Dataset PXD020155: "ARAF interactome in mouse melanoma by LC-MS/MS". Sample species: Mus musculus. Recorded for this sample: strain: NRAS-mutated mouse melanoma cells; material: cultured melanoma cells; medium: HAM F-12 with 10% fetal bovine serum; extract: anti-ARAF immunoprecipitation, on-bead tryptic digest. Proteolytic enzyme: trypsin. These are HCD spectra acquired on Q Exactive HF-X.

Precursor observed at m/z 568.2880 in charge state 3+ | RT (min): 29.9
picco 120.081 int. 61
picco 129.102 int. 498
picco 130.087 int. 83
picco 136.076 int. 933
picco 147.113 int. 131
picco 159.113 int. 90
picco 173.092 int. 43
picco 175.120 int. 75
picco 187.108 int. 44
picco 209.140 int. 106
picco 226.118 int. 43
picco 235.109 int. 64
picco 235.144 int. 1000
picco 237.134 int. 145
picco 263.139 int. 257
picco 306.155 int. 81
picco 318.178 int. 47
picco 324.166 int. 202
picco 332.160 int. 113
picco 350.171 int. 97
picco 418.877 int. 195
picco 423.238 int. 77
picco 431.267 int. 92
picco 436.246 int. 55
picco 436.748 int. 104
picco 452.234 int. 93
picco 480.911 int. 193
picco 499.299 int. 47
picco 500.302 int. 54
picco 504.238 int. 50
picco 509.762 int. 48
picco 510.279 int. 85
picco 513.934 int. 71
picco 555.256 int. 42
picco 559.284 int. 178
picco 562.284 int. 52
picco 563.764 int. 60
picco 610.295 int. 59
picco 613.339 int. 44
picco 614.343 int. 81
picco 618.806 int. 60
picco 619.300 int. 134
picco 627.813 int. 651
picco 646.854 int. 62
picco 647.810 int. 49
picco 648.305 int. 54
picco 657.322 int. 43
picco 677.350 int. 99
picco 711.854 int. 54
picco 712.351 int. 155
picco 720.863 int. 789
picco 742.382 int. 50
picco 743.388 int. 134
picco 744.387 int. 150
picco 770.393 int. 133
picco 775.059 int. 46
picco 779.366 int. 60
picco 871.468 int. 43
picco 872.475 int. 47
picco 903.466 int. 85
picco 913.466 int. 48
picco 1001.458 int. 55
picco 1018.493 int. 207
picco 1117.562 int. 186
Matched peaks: 147.113 y1 +K, 318.178 y3 +GN, 903.466 y8, 452.234 y8++, 1018.493 y9 +D, 1117.562 y10 +V, 559.284 y10++, 627.813 y11++ +H, 677.350 y12++ +V, 720.863 y13++ +S, 480.911 y13+++, 770.393 y14++ +V, 513.934 y14+++, 263.139 b2 +YV, 350.171 b3 +S, 129.102 y1-H2O, 130.087 y1-NH3, 618.806 y11-H2O++, 619.300 y11-NH3++, 711.854 y13-H2O++, 712.351 y13-NH3++, 332.160 b3-H2O, 235.144 a2, 562.284 precursor-H2O+++, 159.113 int. VS-CO, 187.108 int. VS, 209.140 int. VH-CO, 237.134 int. VH, 306.155 int. SVH-H2O, 324.166 int. SVH, 423.238 int. VSVH, 136.076 imm Y
Assignment: YVSVHVDNSRDLGNK
How sure: 99%
Modifications: none
Mass error: -0.7 ppm
Explained intensity: 77%
Bonds covered: 9 of 14
Protein match: E3 ubiquitin-protein ligase MYCBP2 (Mycbp2, Q7TPH6)
Protein positions: 3865-3879
Neutral mass: 1701.842 Da